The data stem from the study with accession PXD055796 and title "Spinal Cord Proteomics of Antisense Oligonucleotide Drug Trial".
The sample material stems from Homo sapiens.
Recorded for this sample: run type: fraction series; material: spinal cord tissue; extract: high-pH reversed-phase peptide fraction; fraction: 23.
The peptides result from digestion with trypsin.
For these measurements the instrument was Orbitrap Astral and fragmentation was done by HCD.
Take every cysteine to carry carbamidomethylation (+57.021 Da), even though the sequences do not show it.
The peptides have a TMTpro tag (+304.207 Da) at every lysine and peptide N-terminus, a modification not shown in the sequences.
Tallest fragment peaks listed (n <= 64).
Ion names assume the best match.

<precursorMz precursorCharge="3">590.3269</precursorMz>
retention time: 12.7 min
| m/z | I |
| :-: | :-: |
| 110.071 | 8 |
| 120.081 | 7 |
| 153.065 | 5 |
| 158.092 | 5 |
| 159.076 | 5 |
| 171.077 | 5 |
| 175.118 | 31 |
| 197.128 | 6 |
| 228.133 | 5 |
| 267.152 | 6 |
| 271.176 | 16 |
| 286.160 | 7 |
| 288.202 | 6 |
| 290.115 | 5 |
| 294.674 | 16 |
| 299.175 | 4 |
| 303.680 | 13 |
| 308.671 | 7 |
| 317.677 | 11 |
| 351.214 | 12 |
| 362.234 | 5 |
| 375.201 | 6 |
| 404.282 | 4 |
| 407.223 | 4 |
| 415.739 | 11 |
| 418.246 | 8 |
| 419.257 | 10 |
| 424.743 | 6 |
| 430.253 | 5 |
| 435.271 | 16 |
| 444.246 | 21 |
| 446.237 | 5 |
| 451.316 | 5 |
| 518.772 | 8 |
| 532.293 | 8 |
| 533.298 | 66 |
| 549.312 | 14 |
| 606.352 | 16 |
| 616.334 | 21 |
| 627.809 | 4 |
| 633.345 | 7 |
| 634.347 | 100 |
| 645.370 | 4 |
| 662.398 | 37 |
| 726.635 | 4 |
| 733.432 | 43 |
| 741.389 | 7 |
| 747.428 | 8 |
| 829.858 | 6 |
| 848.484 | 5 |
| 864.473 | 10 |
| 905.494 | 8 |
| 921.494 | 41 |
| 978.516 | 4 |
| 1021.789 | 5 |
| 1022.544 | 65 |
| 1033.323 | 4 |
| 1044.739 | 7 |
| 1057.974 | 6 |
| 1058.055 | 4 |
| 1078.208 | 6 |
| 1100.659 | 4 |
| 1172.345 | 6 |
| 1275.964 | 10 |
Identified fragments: 175.118 is y_1; 288.202 is y_2; 435.271 is y_3; 549.312 is y_4; 662.398 is y_5; 733.432 is y_6; 864.473 is y_7; 921.494 is y_8; 1022.544 is y_9; 362.234 is b_1; 419.257 is b_2; 533.298 is b_3; 634.347 is b_4; 747.428 is b_5; 848.484 is b_6; 905.494 is b_7; 158.092 is y_1-NH3; 271.176 is y_2-NH3; 418.246 is y_3-NH3; 645.370 is y_5-NH3; 616.334 is b_4-H2O; 606.352 is a_4; 159.076 is int(TG); 228.133 is int(LN); 290.115 is int(TGM); 375.201 is int(LNF); 446.237 is int(ALNF); 120.081 is immonium F
Suggested sequence: GGNTLTGMALNFIR [0.99]
Chemical formula: C71[13C]7H130N20[15N]2O22S; Matched intensity: 69%; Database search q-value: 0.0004; Organism: Homo sapiens; Measured neutral mass: 1767.959 Da; Order not fixed by the main ion series: none